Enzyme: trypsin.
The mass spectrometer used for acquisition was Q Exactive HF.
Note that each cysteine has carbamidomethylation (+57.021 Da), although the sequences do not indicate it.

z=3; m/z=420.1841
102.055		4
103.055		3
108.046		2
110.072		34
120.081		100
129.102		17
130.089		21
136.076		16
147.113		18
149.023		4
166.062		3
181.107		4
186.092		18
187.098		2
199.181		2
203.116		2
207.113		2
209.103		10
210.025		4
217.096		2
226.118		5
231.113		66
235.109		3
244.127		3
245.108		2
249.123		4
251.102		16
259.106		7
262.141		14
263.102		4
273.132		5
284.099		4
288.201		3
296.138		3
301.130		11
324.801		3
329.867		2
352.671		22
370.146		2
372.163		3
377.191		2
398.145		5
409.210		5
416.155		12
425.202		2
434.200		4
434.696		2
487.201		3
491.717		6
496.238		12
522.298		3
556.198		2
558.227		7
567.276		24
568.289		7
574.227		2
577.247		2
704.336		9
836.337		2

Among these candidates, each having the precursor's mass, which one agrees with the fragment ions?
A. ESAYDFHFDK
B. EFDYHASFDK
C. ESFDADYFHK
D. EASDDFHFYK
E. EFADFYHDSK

EFDYHASFDK, candidate B.

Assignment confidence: almost certain, 99%
Labelled peaks:
147.113	y1+
262.141	y2+
409.210	y3+
496.238	y4+
567.276	y5+
704.336	y6+
352.671	y6++
434.200	y7++
491.717	y8++
129.102	y1-H2O+
130.089	y1-NH3+
244.127	y2-H2O+
425.202	y7-H2O++
259.106	b2-H2O+
102.055	a1+
249.123	a2+
181.107	int HA-CO
207.113	int SF-CO
209.103	int HA
217.096	int SF-H2O
235.109	int SF
263.102	int FD
273.132	int YH-CO
301.130	int YH
372.163	int YHA
416.155	int DYH
110.072	immonium H
120.081	immonium F
136.076	immonium Y